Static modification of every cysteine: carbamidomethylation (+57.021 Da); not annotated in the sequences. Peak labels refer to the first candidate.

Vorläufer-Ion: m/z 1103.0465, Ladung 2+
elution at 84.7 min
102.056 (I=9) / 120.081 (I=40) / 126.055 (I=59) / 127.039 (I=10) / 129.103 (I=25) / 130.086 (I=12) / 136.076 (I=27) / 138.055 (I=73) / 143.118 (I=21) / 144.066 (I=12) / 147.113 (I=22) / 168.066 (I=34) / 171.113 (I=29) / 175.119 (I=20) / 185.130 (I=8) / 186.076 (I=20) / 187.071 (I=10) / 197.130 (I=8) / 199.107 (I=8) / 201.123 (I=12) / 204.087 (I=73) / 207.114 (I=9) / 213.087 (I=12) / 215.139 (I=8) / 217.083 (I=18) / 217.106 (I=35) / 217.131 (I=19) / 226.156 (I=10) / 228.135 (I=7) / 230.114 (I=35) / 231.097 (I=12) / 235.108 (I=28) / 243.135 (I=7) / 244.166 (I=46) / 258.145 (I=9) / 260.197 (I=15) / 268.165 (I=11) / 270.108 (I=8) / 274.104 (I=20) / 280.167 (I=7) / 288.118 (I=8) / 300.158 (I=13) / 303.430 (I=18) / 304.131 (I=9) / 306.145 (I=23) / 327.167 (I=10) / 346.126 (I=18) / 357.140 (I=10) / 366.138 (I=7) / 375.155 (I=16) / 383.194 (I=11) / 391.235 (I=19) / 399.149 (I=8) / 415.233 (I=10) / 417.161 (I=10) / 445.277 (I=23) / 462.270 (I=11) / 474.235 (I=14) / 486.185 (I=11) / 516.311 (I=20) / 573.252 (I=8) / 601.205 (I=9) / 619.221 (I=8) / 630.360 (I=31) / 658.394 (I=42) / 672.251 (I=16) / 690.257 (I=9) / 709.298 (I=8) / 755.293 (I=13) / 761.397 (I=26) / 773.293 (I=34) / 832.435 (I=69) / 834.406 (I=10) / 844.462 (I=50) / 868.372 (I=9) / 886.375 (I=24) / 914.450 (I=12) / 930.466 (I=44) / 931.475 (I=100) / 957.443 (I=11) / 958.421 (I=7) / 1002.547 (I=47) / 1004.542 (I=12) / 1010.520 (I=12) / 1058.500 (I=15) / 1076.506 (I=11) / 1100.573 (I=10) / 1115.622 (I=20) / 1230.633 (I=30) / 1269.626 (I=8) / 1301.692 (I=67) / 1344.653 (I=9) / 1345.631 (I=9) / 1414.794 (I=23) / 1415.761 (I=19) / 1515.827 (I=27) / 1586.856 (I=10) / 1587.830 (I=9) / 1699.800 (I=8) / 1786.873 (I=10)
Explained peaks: none made
Rank 1: none found

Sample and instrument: The digest was prepared with trypsin. Fragmented using HCD.